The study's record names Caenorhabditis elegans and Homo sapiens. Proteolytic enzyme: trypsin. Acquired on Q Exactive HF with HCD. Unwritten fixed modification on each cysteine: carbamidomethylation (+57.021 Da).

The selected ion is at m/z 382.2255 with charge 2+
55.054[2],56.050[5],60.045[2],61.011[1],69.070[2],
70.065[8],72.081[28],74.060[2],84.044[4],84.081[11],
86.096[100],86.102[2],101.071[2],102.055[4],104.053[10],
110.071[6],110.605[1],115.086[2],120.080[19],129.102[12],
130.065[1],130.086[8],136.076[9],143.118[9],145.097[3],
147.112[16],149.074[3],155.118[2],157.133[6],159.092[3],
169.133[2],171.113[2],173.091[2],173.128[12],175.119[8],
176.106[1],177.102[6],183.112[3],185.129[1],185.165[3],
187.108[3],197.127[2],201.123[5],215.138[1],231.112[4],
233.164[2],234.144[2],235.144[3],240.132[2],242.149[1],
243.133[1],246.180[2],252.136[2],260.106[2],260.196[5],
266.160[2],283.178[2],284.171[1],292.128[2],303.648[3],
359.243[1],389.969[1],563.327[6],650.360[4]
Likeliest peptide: IGAYIAR (toss-up)
Observed mass: 762.436 Da
Ion assignments: 175.119 is y1, 359.243 is y3, 650.360 is y6, 171.113 is b2, 242.149 is b3, 143.118 is a2, 292.128 is int(GAY), 86.096 is imm(L/I), 136.076 is imm(Y)